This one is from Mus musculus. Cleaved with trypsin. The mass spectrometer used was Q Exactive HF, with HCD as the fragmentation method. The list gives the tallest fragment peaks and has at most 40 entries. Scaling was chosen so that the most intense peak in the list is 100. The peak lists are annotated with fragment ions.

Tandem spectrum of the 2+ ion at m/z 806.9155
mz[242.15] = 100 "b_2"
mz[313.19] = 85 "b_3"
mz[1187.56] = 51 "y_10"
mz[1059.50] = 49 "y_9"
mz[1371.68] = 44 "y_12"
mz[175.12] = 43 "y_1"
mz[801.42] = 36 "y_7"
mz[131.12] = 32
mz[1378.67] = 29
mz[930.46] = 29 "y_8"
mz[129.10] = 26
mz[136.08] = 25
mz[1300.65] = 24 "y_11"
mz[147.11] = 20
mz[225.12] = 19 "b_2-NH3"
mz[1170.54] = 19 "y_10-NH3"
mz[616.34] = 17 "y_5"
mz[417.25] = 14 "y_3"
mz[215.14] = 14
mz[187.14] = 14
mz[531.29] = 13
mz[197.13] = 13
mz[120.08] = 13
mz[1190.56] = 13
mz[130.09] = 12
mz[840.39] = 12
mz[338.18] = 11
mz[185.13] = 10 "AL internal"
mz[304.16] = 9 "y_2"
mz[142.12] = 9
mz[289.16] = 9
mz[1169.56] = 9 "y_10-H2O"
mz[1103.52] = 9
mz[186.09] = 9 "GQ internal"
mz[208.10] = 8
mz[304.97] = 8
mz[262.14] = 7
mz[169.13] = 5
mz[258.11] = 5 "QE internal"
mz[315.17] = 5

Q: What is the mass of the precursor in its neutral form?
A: Take the m/z, subtract 1.00728, multiply what remains by 2, and you get 1611.816 Da.

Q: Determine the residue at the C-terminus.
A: Arginine [R].

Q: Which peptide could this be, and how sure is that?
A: LQALQEEGQAQLER [0.99]

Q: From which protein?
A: Centrobin (Cntrob, Q8CB62), residues 368 to 381.

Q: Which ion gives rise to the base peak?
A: The annotation at m/z 242.15 is b_2, which stands for the first 2 residues (LQ), charge 1+.

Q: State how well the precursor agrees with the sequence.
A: Since the calculated m/z is 806.9181, the error works out to -3.2 ppm.